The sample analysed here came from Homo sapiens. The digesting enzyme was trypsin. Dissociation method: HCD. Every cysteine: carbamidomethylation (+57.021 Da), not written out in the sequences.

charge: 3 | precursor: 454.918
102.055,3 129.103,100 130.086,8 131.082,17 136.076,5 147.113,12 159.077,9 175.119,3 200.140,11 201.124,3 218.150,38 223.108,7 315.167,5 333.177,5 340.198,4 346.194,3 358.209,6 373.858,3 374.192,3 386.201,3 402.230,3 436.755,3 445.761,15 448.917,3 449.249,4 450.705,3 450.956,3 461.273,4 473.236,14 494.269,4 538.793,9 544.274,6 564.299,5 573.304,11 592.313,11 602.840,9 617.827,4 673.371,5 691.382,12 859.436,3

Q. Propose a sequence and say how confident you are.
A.
1) SAKADAKVMKDAK: confident, 99%

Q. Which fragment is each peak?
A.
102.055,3[unassigned] 129.103,100[y1-H2O] 130.086,8[y1-NH3] 131.082,17[a2] 136.076,5[unassigned] 147.113,12[y1] 159.077,9[b2] 175.119,3[unassigned] 200.140,11[y2-H2O] 201.124,3[y2-NH3] 218.150,38[y2] 223.108,7[unassigned] 315.167,5[y3-H2O] 333.177,5[y3] 340.198,4[b4-H2O] 346.194,3[y6 2+] 358.209,6[b4] 373.858,3[unassigned] 374.192,3[unassigned] 386.201,3[AKAD internal] 402.230,3[y11 3+] 436.755,3[y8-H2O 2+] 445.761,15[y8 2+] 448.917,3[parent-H2O 3+] 449.249,4[parent-H2O 3+ isotope] 450.705,3[unassigned] 450.956,3[unassigned] 461.273,4[y4] 473.236,14[b5] 494.269,4[y9-H2O 2+] 538.793,9[y10 2+] 544.274,6[b6] 564.299,5[b11-H2O 2+] 573.304,11[b11 2+] 592.313,11[y5] 602.840,9[y11 2+] 617.827,4[unassigned] 673.371,5[y6-H2O] 691.382,12[y6] 859.436,3[unassigned]